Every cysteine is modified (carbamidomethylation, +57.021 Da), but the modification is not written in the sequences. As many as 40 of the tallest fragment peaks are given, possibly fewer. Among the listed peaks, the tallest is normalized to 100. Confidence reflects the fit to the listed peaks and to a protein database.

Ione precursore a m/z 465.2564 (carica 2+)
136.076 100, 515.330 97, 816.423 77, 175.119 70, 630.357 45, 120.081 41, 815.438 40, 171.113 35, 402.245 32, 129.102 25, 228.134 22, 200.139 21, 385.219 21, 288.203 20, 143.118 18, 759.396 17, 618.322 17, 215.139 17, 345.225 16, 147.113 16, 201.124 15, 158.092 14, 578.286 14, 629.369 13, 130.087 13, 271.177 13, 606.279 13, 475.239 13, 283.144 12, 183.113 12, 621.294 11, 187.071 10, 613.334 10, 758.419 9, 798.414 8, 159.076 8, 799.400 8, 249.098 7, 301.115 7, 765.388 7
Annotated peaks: y1 +R (175.119); y2 +I (288.203); y3 +N (402.245); y4 +I (515.330); y5 +N[+0.9840] (630.357); y6 +E (759.396); y7 +G (816.423); b2 +IG (171.113); y1-NH3 (158.092); y2-NH3 (271.177); y3-NH3 (385.219); y5-NH3 (613.334); y7-H2O (798.414); y7-NH3 (799.400); a2 (143.118); GE-CO internal (159.076); GE internal (187.071); IN-CO internal (200.139); IN internal (228.134)
Top hit: IGEN[+0.9840]INIR 0.99
Chemical formula: C39H68N12O14; Cleavages seen: 7 of 7; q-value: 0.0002; Protein: Elongation factor Ts (tsf, B4F2D2); Location: 128-135; Precursor neutral mass: 928.498 Da; Order taken from the database: none

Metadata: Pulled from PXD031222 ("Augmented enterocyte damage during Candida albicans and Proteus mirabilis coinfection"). The study's record names Candida albicans and Proteus mirabilis HI4320. Recorded for this sample: strain: HI4320; medium: KBM cell culture medium; treatment: none (unconditioned medium); time: 5 h. Digestion protease: trypsin. The instrument was Q Exactive HF.